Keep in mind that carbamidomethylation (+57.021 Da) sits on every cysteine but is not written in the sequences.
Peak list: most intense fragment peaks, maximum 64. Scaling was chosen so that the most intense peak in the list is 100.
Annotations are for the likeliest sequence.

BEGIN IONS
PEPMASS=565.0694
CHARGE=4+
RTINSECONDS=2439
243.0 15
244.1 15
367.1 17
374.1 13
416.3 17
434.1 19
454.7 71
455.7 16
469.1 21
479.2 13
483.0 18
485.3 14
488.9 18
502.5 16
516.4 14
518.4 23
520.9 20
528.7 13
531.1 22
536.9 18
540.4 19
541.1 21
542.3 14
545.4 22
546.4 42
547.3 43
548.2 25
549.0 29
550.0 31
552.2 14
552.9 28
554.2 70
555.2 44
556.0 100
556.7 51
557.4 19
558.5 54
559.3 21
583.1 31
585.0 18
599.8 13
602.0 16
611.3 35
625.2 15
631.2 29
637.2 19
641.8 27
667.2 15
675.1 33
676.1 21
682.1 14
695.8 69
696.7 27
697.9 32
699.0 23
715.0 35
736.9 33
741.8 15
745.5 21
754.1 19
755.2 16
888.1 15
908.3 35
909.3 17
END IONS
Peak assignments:
mz,ion
367.1,y3+
583.1,y5+
697.9,y6+
908.3,y8+
454.7,y8++
695.8,y13++
745.5,y14++
244.1,b2+
469.1,b4+
611.3,b12++
675.1,b13++
715.0,b14-H2O++
667.2,b6+ or y12++
909.3,y8+ M+1
Rank 1: SRPKPTTVGALLKPLN(+0.98)SEYGK
Confidence in the match: 95%
PTMs: deamidation on N16
Share of listed intensity explained: 27%
Precursor neutral mass: 2256.248 Da

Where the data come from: Enzymatic digestion was performed using trypsin. Precursor fragmentation: CID. Fragments were measured at unit resolution, so match them within 0.5 m/z.